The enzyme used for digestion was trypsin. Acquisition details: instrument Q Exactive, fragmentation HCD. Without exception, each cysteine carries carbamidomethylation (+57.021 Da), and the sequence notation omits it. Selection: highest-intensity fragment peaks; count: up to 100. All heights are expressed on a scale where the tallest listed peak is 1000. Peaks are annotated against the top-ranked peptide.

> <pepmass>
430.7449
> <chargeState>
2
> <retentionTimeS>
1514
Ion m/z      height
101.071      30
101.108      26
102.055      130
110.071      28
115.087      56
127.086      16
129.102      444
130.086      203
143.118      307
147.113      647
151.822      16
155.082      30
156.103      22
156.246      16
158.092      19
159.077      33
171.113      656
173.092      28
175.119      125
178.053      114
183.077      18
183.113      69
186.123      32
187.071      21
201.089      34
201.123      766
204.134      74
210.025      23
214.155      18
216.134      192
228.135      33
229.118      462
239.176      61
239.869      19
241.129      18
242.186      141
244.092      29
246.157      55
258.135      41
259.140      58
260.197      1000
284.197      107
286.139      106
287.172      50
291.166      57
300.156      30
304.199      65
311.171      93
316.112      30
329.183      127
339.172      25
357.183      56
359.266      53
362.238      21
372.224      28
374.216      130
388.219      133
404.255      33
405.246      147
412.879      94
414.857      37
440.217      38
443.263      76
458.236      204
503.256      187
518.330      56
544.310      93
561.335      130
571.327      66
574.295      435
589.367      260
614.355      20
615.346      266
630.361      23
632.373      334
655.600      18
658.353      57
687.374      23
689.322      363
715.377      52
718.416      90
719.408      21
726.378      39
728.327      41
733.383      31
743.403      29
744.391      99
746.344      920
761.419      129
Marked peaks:
y1 +K	147.113
y2 +R[+0.9840]	304.199
y3 +T	405.246
y5 +GV	561.335
y6 +A	632.373
y7 +E	761.419
b2 +VE	229.118
b3 +A	300.156
y1-H2O	129.102
y1-NH3	130.086
y2-NH3	287.172
y3-NH3	388.219
y5-NH3	544.310
y6-NH3	615.346
y7-H2O	743.403
y7-NH3	744.391
a2	201.123
int. AGV	228.135
int. AGVT	329.183
Imm-K	101.108
Imm-E	102.055
Shortlist:
  VEAGVTR[+0.9840]K 0.90
Modified residues: citrullination on R7 | Mass error: -1.3 ppm | Explained intensity: 37% | Backbone bonds with an ion: 6 of 7 | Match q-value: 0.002 | Precursor neutral mass: 859.475 Da | Residues the ladder does not order: G4-V5